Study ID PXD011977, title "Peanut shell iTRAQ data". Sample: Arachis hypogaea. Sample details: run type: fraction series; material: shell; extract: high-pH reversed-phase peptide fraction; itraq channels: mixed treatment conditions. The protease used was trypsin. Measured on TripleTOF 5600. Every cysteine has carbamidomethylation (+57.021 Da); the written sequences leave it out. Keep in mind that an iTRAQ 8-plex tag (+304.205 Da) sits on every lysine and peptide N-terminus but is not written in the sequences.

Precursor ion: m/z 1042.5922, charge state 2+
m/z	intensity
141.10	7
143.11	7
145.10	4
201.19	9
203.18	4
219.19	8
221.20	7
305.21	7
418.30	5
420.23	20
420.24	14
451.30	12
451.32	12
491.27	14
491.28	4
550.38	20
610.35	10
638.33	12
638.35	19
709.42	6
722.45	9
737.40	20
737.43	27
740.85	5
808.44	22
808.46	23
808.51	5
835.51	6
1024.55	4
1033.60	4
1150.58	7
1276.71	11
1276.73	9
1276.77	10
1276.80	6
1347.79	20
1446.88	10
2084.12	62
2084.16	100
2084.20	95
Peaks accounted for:
| m/z | ion |
|---|---|
| 451.32 | y1 +K |
| 550.38 | y2 +V |
| 722.45 | y4 +GD |
| 835.51 | y5 +I |
| 1276.73 | y10 |
| 1347.79 | y11 +A |
| 1446.88 | y12 +V |
| 420.24 | b1 +D |
| 491.28 | b2 +A |
| 638.35 | b3 +F |
| 737.40 | b4 +V |
| 808.44 | b5 +A |
| 610.35 | a3 |
| 1033.60 | precursor-H2O^2 |
| 2084.20 | precursor |
Peptide call: DAFVAPSASVIGDVK, probability 0.99
Mods: only the fixed ones | Explained intensity: 42% | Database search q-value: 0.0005